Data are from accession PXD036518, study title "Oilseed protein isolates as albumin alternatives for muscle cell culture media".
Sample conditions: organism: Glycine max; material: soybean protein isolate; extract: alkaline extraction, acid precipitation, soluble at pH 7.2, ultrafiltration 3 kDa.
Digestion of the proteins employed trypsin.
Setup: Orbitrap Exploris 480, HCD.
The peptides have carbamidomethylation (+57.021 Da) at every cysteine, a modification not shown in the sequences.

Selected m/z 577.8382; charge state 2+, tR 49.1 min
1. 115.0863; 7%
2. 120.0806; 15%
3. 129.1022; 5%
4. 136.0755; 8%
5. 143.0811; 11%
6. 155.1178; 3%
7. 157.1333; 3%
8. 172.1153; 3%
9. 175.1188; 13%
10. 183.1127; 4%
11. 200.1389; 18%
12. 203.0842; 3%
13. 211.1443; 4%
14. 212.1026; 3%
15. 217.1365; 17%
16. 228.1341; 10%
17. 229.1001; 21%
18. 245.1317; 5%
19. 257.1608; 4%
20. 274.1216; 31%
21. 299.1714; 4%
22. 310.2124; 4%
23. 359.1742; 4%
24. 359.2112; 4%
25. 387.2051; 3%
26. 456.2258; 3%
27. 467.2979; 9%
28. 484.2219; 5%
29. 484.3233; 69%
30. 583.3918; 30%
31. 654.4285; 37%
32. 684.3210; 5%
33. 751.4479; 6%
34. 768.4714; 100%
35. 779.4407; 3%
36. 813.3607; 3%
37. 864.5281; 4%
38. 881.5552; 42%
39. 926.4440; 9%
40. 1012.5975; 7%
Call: AAMLNAVPIVR, probability 99%
PTMs: none
Formula: C51H91N15O13S
Calculated monoisotopic mass: 1153.6641 Da
Precursor mass error: -2.0 ppm
Bond coverage: 7 of 10
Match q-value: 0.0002
Observed mass: 1153.662 Da
Order not shown by the fragments: P8-V10
Explained peaks:
175.1188,y1
484.3233,y4
583.3918,y5
654.4285,y6
768.4714,y7
881.5552,y8
1012.5975,y9
143.0811,b2
274.1216,b3
387.2051,b4
257.1608,y2-NH3
467.2979,y4-NH3
751.4479,y7-NH3
864.5281,y8-NH3
484.2219,b5-NH3
115.0863,a2
359.2112,a4
200.1389,int(LN-CO)
203.0842,int(AM)
211.1443,int(PI)
217.1365,int(ML-CO)
228.1341,int(LN)
245.1317,int(ML)
299.1714,int(LNA)
310.2124,int(VPI)
359.1742,int(MLN)